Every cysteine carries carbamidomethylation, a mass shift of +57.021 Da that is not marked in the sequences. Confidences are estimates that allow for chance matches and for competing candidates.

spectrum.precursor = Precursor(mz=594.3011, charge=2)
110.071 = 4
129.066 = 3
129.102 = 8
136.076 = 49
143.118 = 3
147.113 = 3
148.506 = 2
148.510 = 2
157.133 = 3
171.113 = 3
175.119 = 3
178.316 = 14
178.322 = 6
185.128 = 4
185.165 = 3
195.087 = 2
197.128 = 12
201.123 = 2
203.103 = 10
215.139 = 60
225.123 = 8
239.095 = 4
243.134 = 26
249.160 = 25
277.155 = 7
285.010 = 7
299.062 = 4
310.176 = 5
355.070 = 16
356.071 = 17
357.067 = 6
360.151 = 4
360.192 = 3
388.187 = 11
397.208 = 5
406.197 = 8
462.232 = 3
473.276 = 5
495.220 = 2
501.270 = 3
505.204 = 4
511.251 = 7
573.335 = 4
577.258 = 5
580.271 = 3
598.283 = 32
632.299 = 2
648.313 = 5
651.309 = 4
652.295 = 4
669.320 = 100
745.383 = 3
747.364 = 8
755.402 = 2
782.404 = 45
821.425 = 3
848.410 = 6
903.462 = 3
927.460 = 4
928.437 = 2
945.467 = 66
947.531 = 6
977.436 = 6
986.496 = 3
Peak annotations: 147.113 [y1], 310.176 [y2], 397.208 [y3], 511.251 [y4], 598.283 [y5], 669.320 [y6], 782.404 [y7], 945.467 [y8], 243.134 [b2], 406.197 [b3], 129.102 [y1-H2O], 580.271 [y5-H2O], 651.309 [y6-H2O], 652.295 [y6-NH3], 927.460 [y8-H2O], 928.437 [y8-NH3], 225.123 [b2-H2O], 388.187 [b3-H2O], 501.270 [b4-H2O], 215.139 [a2], 157.133 [int IA-CO], 185.128 [int IA], 249.160 [int IY-CO], 277.155 [int IY], 360.151 [int ASNS], 136.076 [immonium Y]
Sequence: EIYIASNSYK [about even, 50%]; or ELYIASNSYK [about even, 50%]
These differ only by I and L, which have the same mass.
Observed mass: 1186.588 Da

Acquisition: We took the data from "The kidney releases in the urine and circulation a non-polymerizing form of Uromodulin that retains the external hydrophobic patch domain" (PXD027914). Sample details: organism: Homo sapiens; method: Orbitrap Fusion Lumos, trypsin digest, EThcD. The peptides result from digestion with trypsin. Fragmentation: HCD.